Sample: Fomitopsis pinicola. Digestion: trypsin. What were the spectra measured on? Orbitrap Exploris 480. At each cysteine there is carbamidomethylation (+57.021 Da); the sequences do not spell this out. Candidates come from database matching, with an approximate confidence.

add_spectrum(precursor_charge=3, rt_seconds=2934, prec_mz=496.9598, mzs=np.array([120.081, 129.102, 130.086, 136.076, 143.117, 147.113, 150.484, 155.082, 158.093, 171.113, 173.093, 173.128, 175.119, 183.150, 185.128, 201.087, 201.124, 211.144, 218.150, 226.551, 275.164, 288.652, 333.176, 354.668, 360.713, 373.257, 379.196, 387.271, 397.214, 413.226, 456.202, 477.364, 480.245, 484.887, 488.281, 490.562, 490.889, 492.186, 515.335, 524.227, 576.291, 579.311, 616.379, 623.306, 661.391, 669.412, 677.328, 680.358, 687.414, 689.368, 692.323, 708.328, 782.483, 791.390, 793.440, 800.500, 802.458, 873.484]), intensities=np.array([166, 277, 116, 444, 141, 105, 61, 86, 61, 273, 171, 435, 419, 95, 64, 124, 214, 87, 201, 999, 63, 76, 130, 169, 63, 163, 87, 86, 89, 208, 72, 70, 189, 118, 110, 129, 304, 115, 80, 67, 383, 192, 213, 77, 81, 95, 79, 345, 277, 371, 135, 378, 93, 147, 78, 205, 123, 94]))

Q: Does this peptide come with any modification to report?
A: No, there is none to report.

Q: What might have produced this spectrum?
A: RQQYLLATQLVR
Conf.: very high, 99%
Other candidates: none close

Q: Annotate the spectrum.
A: {"Imm-Y": 136.076, "y(1)-NH3+": 158.093, "y(1)+": 175.119, "b(4)++": 288.652, "y(3)+": 387.271, "b(3)+": 413.226, "y(4)+": 515.335, "b(4)+": 576.291, "y(5)+": 616.379, "y(6)-H2O+": 669.412, "y(6)+": 687.414, "b(5)+": 689.368, "y(7)-H2O+": 782.483, "y(7)+": 800.500, "b(6)+": 802.458, "b(7)+": 873.484}
Probable co-eluting peptide: EALTVFDAK/2 at m/z 497.27, with y(1)+ 147.113, b(2)+ 201.087, y(2)+ 218.150, y(3)+ 333.176, y(4)+ 480.245, y(5)+ 579.311, y(6)+ 680.358